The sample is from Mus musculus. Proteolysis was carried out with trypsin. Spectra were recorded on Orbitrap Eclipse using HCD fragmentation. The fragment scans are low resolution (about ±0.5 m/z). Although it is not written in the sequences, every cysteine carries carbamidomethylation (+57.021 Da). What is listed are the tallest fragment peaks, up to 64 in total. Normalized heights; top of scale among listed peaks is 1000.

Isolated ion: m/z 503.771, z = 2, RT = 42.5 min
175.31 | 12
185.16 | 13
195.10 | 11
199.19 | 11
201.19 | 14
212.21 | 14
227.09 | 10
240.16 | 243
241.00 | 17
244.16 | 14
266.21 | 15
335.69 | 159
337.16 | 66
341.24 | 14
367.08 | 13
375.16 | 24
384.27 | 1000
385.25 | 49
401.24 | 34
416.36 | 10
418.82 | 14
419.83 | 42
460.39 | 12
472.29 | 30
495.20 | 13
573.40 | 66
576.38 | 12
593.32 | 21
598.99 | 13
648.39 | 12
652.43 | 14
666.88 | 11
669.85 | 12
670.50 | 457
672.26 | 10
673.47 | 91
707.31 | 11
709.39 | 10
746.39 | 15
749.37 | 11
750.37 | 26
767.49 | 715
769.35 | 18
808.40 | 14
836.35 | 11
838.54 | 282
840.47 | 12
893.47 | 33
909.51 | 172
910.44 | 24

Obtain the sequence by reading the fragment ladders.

The precursor at m/z 503.771, charge 2+, has a neutral mass of 1005.527 Da.

y ions, from the C-terminus, starting at water plus a proton (19.018):
y ion 401.24: +382.22 = residues not identified by this step
y ion 472.29: +71.05 = A
y ion 573.40: +101.11 = T
y ion 670.50: +97.10 = P
y ion 767.49: +96.99 = P
y ion 838.54: +71.05 = A
y ion 909.51: +70.97 = A
Delta (MH+ - last y): 97.02 = P

b series, read from the N-terminus, beginning at a proton (1.007):
b ion 240.16: +239.15 = residues not identified by this step
b ion 337.16: +97.00 = P

These singly charged ions give only part of the sequence: PAAPPTA<382.22>.

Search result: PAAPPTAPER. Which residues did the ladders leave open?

PER accounts for the 382.22 gap (calc. 382.196).
The peptide's calculated mass is 1005.524 Da.

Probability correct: 0.99
Assignments: 240.16 -> b3; 335.69 -> y6(2+); 337.16 -> b4; 375.16 -> y7-H2O(2+); 384.27 -> y7(2+) or y3-NH3; 401.24 -> y3; 419.83 -> y8(2+); 472.29 -> y4; 573.40 -> y5; 670.50 -> y6; 750.37 -> y7-NH3; 767.49 -> y7; 838.54 -> y8; 909.51 -> y9; 910.44 -> y9+i